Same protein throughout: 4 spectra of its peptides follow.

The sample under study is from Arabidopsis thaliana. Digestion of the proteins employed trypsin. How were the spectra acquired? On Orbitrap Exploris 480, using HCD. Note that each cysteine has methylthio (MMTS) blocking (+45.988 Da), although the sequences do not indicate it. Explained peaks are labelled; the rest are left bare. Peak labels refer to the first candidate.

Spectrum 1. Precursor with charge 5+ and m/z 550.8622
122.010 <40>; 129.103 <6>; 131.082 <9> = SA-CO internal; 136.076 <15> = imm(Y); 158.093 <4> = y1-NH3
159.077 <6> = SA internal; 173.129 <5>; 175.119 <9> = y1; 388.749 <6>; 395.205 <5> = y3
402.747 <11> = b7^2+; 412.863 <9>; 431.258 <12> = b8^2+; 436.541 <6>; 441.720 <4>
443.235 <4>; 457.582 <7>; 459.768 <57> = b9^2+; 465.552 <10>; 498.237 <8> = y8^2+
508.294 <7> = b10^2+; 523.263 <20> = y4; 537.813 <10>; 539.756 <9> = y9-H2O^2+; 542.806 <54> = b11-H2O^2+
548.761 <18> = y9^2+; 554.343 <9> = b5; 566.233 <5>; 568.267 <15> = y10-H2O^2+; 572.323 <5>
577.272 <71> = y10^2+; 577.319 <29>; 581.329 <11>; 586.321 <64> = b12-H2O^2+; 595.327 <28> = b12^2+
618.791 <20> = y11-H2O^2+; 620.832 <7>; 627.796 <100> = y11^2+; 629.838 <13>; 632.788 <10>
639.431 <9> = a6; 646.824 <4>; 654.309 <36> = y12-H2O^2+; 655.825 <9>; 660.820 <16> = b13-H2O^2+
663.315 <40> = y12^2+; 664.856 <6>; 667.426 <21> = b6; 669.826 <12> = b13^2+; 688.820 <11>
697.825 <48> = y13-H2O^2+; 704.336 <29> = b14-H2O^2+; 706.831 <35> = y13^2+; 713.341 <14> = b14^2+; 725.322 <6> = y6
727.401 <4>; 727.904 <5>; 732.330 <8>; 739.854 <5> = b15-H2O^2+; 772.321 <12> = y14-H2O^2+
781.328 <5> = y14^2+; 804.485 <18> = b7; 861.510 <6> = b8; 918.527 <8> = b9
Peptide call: RVLGQLHGGPSSCSATGTNRSDQYGR, firm

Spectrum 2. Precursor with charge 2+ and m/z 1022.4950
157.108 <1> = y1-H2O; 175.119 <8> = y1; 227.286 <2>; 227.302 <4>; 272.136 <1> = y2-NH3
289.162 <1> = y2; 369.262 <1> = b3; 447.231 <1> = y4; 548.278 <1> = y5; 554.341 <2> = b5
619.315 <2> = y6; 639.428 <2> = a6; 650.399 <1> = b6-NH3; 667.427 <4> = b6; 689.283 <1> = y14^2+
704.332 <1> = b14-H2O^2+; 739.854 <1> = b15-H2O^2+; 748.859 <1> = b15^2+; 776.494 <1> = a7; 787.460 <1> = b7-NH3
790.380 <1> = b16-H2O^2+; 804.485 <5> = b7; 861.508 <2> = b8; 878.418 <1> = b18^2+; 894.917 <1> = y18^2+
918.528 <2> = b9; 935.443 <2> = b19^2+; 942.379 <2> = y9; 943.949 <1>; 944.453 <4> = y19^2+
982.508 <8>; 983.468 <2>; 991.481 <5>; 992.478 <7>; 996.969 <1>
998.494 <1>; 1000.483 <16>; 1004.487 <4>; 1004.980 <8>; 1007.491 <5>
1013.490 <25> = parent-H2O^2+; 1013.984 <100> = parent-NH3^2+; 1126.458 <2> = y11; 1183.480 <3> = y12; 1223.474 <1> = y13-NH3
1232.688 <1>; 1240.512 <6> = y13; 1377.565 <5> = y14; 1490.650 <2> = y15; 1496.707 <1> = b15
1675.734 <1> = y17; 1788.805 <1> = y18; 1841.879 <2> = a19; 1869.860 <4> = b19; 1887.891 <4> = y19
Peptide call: RVLGQLHGGPSSCSATGTNR, firm

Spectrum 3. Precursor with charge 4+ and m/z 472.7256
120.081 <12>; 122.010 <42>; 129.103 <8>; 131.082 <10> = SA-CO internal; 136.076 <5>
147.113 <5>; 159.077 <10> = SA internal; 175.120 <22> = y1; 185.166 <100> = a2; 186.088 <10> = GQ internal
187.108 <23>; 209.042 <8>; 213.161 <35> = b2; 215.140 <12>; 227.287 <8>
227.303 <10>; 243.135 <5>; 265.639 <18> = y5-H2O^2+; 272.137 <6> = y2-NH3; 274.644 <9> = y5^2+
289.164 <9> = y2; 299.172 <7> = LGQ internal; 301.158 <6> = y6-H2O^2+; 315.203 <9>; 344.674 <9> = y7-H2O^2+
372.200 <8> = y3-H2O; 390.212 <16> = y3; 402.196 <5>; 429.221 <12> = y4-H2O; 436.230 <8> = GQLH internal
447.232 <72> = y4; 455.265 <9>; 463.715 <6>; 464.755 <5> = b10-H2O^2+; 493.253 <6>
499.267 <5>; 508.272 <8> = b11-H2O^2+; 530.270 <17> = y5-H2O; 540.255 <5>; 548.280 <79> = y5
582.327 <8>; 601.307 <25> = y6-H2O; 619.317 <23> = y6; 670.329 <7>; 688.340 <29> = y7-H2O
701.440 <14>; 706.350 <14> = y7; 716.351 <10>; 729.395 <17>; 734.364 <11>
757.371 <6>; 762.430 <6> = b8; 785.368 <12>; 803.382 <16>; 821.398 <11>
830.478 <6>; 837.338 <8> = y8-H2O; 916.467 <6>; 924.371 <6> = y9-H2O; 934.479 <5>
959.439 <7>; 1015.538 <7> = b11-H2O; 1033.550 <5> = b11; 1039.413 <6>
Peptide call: VLGQLHGGPSSCSATGTNR, firm

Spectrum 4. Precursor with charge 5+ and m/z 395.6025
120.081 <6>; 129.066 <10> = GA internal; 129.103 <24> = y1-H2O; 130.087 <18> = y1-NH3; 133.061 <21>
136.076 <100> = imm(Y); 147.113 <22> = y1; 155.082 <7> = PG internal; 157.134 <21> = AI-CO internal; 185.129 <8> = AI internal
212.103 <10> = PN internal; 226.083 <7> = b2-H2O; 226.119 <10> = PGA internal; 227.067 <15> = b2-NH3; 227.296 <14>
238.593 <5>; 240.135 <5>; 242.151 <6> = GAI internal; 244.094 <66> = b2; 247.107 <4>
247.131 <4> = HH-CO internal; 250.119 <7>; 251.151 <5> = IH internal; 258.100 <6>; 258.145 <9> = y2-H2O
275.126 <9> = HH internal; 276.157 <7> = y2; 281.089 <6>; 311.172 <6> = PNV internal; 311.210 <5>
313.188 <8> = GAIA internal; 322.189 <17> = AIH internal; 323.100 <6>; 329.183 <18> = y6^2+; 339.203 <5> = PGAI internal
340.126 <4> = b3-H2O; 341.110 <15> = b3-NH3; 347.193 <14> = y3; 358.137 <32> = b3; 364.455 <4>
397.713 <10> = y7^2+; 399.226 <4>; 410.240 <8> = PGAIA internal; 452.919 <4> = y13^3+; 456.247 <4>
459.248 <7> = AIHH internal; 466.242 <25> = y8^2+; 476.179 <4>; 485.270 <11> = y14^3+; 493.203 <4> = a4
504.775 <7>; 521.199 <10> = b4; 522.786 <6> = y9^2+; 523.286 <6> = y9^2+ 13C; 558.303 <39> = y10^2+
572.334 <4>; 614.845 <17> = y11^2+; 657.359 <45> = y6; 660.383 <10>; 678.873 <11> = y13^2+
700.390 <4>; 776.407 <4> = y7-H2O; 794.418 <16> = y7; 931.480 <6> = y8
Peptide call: DQNYPGAIAIHHPNVAEK, firm

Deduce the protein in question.
Protease 1 (P15636, Achromobacter lyticus).

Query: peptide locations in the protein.
DQNYPGAIAIHHPNVAEK (343-360), RVLGQLHGGPSSCSATGTNR (409-428), RVLGQLHGGPSSCSATGTNRSDQYGR (409-434), VLGQLHGGPSSCSATGTNR (410-428).

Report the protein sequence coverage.
Together they cover 44 out of 653 residues (7%).